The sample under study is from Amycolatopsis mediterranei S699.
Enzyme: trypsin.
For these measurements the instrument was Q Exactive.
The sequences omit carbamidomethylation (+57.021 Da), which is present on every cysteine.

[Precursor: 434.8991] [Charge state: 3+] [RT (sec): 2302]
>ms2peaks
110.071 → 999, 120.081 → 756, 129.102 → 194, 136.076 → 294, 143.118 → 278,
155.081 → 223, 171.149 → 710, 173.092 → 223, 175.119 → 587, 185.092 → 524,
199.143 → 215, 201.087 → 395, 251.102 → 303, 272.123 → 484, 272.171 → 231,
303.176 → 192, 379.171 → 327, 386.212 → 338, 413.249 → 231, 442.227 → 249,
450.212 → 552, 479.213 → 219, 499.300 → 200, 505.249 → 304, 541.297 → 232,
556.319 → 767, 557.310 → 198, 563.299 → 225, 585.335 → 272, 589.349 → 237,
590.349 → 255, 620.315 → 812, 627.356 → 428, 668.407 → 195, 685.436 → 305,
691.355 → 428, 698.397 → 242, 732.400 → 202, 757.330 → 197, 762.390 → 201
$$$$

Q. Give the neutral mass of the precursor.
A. 1301.675 Da = 3 × (m/z − 1.00728).

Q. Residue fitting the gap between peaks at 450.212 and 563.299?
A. Subtraction gives 113.087, which matches the residue mass of leucine or isoleucine (L/I) (113.084).

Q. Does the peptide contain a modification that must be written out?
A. Yes, it bears oxidation on M11.

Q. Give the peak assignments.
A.
175.119: y1 +R
303.176: y2 +Q
450.212: y3 +M(ox)
563.299: y4 +L
620.315: y5 +G
691.355: y6 +A
762.390: y7 +A
199.143: b2 +VV
541.297: b6
386.212: y3-CH4SO
499.300: y4-CH4SO
556.319: y5-CH4SO
627.356: y6-CH4SO
698.397: y7-CH4SO
171.149: a2
272.123: internal AEA

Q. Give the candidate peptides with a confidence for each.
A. VVAEAAAAGLM(ox)QR
Assignment confidence: near certain
Also possible: none

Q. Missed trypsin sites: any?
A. No site was missed.

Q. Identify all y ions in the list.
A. y1, y2, y3, y4, y5, y6 and y7.

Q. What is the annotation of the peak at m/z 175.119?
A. For m/z 175.119, the assignment is y1: the last residue (R), charge 1+.